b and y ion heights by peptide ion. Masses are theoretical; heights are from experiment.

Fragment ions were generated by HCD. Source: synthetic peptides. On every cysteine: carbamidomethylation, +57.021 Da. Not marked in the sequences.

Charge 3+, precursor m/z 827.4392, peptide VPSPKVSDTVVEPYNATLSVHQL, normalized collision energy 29
132.102 : 4 (y1)
197.128 : 11 (b2)
260.160 : 11 (y2)
284.160 : 21 (b3)
397.219 : 57 (y3)
456.245 : 21 (b9^2)
496.288 : 14 (y4)
505.779 : 32 (b10^2)
509.308 : 7 (b5)
555.314 : 11 (b11^2)
583.320 : 39 (y5)
608.377 : 11 (b6)
619.835 : 11 (b12^2)
621.828 : 46 (y11^2)
668.361 : 7 (b13^2)
686.349 : 7 (y12^2)
696.404 : 29 (y6)
797.452 : 39 (y7)
810.436 : 14 (b8)
842.433 : 11 (b16^2)
868.489 : 29 (y8)
893.455 : 18 (y16^2)
911.483 : 46 (b9)
982.532 : 46 (y9)
1010.552 : 100 (b10)
1042.549 : 7 (b20^2)
1109.620 : 32 (b11)
1145.595 : 14 (y10)
1238.663 : 64 (b12)
1242.648 : 79 (y11)
1371.690 : 14 (y12)

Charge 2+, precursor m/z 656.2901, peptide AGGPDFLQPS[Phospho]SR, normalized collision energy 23
175.119 : 6 (y1)
262.151 : 8 (y2)
398.167 : 11 (b5)
429.149 : 5 (y3)
526.202 : 100 (y4)
545.235 : 20 (b6)
563.750 : 26 (y9^2)
592.261 : 36 (y10^2)
620.772 : 7 (y11^2)
654.261 : 18 (y5)
658.320 : 42 (b7)
767.345 : 30 (y6)
786.378 : 84 (b8)
914.413 : 16 (y7)

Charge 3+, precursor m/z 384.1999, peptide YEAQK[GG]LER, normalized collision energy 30
175.119 : 40 (y1)
209.126 : 1 (y3^2)
293.113 : 43 (b2)
304.162 : 67 (y2)
330.195 : 4 (y4^2)
364.150 : 10 (b3)
394.225 : 3 (y5^2)
417.246 : 100 (y3)
429.743 : 7 (y6^2)
492.209 : 5 (b4)
494.265 : 1 (y7^2)
659.383 : 34 (y4)
787.442 : 7 (y5)

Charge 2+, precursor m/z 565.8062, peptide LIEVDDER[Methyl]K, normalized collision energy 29
227.175 : 29 (b2)
317.230 : 4 (y2)
356.218 : 13 (b3)
388.201 : 3 (y6^2)
446.272 : 14 (y3)
452.722 : 27 (y7^2)
509.264 : 19 (y8^2)
561.299 : 8 (y4)
676.326 : 25 (y5)
775.394 : 33 (y6)
904.437 : 100 (y7)
1017.521 : 5 (y8)

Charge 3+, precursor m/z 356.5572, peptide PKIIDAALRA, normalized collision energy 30
180.124 : 2 (y3^2)
215.642 : 3 (y4^2)
226.155 : 20 (b2)
246.156 : 15 (y2)
284.179 : 3 (b5^2)
319.697 : 2 (b6^2)
339.239 : 17 (b3)
359.240 : 99 (y3)
430.277 : 100 (y4)
452.323 : 6 (b4)
485.806 : 1 (y9^2)
501.314 : 48 (y5)
567.350 : 4 (b5)
616.341 : 19 (y6)
638.387 : 6 (b6)
729.425 : 5 (y7)
842.509 : 2 (y8)

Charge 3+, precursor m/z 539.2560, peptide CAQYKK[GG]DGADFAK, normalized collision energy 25
147.113 : 14 (y1)
218.150 : 3 (y2)
232.075 : 33 (b2)
360.134 : 19 (b3)
365.218 : 14 (y3)
447.219 : 12 (b6^2)
480.245 : 3 (y4)
483.238 : 13 (y8^2)
504.732 : 15 (b7^2)
523.197 : 5 (b4)
533.243 : 100 (b8^2)
547.285 : 17 (y9^2)
551.282 : 4 (y5)
608.304 : 23 (y6)
626.275 : 11 (b10^2)
628.817 : 68 (y10^2)
692.846 : 88 (y11^2)
723.331 : 21 (y7)
728.365 : 30 (y12^2)

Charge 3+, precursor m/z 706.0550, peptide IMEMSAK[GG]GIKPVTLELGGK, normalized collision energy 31
147.113 : 7 (y1)
204.134 : 5 (y2)
245.132 : 19 (b2)
261.156 : 13 (y3)
374.174 : 11 (b3)
374.240 : 9 (y4)
457.271 : 4 (y9^2)
503.282 : 7 (y5)
521.319 : 5 (y10^2)
606.372 : 3 (y12^2)
717.414 : 10 (y7)
727.440 : 16 (y13^2)
762.959 : 12 (y14^2)
806.475 : 38 (y15^2)
871.995 : 42 (y16^2)
913.535 : 29 (y9)
928.505 : 4 (b16^2)
936.517 : 100 (y17^2)
1002.037 : 50 (y18^2)
1041.630 : 9 (y10)
1211.736 : 8 (y12)

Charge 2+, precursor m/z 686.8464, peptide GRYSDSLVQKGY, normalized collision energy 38
182.081 : 6 (y1)
214.130 : 7 (b2)
239.103 : 5 (y2)
333.646 : 3 (b6^2)
367.198 : 38 (y3)
377.193 : 3 (b3)
390.188 : 2 (b7^2)
464.225 : 2 (b4)
495.256 : 3 (y4)
579.252 : 69 (b5)
596.309 : 11 (b11^2)
666.284 : 59 (b6)
779.368 : 100 (b7)
878.437 : 57 (b8)
1006.495 : 39 (b9)
1134.590 : 3 (b10)

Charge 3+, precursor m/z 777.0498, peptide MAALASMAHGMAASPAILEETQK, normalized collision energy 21
147.113 : 9 (y1)
203.085 : 28 (b2)
274.122 : 36 (b3)
376.219 : 4 (y3)
387.206 : 19 (b4)
430.740 : 3 (y7^2)
458.243 : 15 (b5)
471.220 : 3 (b10^2)
505.262 : 13 (y4)
514.785 : 100 (y9^2)
536.740 : 5 (b11^2)
545.275 : 3 (b6)
558.301 : 28 (y10^2)
572.259 : 22 (b12^2)
593.819 : 6 (y11^2)
607.778 : 27 (b13^2)
634.304 : 23 (y5)
651.294 : 35 (b14^2)
676.316 : 3 (b7)
699.820 : 5 (b15^2)
735.339 : 18 (b16^2)
747.388 : 35 (y6)
791.898 : 22 (y15^2)
827.417 : 12 (y16^2)
848.423 : 4 (b18^2)
860.472 : 22 (y7)
892.937 : 5 (y17^2)
931.509 : 21 (y8)
936.453 : 34 (y18^2)
941.433 : 3 (b10)
971.972 : 58 (y19^2)
1028.562 : 77 (y9)
1064.032 : 41 (y21^2)
1092.018 : 3 (b22^2)
1099.551 : 19 (y22^2)
1115.594 : 19 (y10)
1186.631 : 9 (y11)
1214.548 : 12 (b13)
1301.580 : 29 (b14)